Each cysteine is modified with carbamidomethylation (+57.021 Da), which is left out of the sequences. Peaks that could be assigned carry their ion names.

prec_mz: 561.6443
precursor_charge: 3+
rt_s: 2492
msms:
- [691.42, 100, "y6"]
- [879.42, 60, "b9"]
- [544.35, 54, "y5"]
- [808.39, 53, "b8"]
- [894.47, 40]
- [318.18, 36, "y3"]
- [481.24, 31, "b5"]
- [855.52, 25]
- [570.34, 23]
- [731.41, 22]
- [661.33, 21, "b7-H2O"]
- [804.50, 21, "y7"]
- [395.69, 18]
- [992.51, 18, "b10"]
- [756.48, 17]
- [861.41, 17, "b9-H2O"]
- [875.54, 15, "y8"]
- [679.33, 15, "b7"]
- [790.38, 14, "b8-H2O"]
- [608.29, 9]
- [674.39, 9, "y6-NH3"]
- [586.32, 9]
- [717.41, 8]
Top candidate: NPTPAPTEALFLLNGK (highly likely); alternatively PNTPAPTEALFLLNGK (less likely)
The order of two neighbouring residues is in doubt.
Modifications: none
Elemental formula: C77H123N19O23
Monoisotopic mass: 1681.9039 Da
Explained intensity: 73%
Bonds covered: 7 of 15
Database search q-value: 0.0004
Neutral mass: 1681.911 Da
Residues the ladder does not order: N1-A5, P6-T7, N14-K16

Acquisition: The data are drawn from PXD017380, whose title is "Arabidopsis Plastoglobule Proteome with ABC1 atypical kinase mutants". This one is from Arabidopsis thaliana. Sample details: strain: Col-0; time: 2.5 weeks growth; medium: soil, 16 hour photoperiod. Digest: trypsin. Acquisition instrument: Q Exactive.